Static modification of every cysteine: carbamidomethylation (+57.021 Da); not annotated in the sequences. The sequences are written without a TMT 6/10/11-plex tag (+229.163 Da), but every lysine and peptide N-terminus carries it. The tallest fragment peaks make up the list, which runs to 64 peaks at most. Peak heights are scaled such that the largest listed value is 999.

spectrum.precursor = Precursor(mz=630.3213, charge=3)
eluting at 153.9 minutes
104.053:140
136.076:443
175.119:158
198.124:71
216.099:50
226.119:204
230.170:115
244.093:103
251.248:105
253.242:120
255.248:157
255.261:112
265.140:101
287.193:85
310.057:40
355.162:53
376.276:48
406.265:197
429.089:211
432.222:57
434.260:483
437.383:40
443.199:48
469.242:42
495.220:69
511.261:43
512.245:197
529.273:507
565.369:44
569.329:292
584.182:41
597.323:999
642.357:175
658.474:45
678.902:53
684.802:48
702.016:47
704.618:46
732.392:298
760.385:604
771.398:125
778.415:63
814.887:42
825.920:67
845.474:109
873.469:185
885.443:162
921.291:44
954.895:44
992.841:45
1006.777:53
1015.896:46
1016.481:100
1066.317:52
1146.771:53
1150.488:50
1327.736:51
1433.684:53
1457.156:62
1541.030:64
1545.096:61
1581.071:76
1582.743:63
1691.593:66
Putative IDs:
1. GFYYLMNELPQER (secure)
Chemical formula: C84[13C]4H130N19[15N]O24S
Observed mass: 1887.942 Da
Marked peaks: 175.119 is y_1 +R, 432.222 is y_3 +QE, 529.273 is y_4 +P, 265.140 is y_4++, 642.357 is y_5 +L, 771.398 is y_6 +E, 885.443 is y_7 +N, 1016.481 is y_8 +M, 287.193 is b_1 +G, 434.260 is b_2 +F, 597.323 is b_3 +Y, 760.385 is b_4 +Y, 873.469 is b_5 +L, 511.261 is y_4-H2O, 512.245 is y_4-NH3, 406.265 is a_2, 569.329 is a_3, 732.392 is a_4, 845.474 is a_5, 198.124 is PQ-CO internal, 216.099 is NE-CO internal, 226.119 is PQ internal, 244.093 is NE internal, 355.162 is PQE internal, 104.053 is immonium M, 136.076 is immonium Y, 230.170 is whole tag

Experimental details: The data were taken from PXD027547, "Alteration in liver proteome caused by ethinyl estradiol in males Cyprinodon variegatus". Material from Cyprinodon variegatus was analysed. Proteolytic enzyme: trypsin. The data come from LTQ Orbitrap Elite.